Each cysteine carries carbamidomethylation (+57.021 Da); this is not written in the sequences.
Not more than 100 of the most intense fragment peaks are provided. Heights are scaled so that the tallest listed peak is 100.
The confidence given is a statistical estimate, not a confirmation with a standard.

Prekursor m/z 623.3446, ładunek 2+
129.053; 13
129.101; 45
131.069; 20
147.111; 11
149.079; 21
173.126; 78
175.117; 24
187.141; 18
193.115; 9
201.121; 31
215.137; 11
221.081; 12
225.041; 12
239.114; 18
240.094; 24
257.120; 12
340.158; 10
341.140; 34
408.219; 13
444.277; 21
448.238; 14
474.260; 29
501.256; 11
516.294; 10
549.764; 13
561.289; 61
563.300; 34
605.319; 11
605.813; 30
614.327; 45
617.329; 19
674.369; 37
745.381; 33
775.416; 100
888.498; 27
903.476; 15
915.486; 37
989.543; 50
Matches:
  QQTLTISPTTR (confidence 0.99)
Modifications: none | Theoretical neutral mass: 1244.6725 Da | Precursor error: +1.8 ppm | Explained intensity: 45% | Bonds covered: 7 of 10 | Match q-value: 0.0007 | Precursor neutral mass: 1244.675 Da | Order not shown by the fragments: P8-T10
Peaks accounted for:
  775.42 y7
  561.29 y5
  989.54 y9
  614.33 prec-H2O++
  674.37 y6
  341.14 b3-NH3
  474.26 y4
  888.50 y8
  175.12 y1
  240.09 b2-NH3
  257.12 b2
  340.16 b3-H2O

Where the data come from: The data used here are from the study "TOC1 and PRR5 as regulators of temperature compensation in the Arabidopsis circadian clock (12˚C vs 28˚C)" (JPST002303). Material from Arabidopsis thaliana was analysed. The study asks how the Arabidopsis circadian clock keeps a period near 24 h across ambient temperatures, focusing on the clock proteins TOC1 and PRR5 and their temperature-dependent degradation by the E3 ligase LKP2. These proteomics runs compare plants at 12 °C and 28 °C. Proteins were cut into peptides with trypsin. Setup: Orbitrap Exploris 480, HCD.